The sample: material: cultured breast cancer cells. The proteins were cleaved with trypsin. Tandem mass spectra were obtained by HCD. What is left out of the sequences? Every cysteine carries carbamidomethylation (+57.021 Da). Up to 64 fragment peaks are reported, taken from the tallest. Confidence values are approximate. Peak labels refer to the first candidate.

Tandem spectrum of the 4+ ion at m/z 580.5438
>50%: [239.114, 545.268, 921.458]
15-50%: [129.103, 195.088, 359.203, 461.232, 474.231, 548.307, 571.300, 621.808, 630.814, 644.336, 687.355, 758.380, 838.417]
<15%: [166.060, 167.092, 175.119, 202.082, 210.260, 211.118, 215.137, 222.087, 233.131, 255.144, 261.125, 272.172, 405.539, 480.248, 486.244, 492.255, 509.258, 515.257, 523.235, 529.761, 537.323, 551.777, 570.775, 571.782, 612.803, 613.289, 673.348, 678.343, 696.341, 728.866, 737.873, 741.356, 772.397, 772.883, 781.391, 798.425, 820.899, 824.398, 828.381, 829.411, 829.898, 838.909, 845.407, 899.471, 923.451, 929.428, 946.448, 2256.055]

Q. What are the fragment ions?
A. y5 545.268, y4 474.231, y3 359.203, b17 2+ 838.417, b13-H2O 2+ 621.808, b13 2+ 630.814, b14 2+ 687.355, y6 644.336, y7 758.380, y1 175.119, y8 845.407, y2 272.172, b17-H2O 2+ 829.411, b12-NH3 2+ 571.782, b15 3+ 492.255, b16-H2O 2+ 772.397, b15 2+ 737.873, y9 946.448, b17-NH3 2+ 829.898, b15-H2O 2+ 728.866, b16 2+ 781.391, b14-H2O 2+ 678.343, b10-NH3 2+ 486.244, internal SN 202.082, b16-NH3 2+ 772.883, y9-NH3 929.428, y2-NH3 255.144, b11 2+ 551.777, internal TL 215.137, y8-NH3 828.381, y7-NH3 741.356

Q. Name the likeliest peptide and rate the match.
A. SSKKGTENGVNGTLTSNVADSPR (very high, 99%)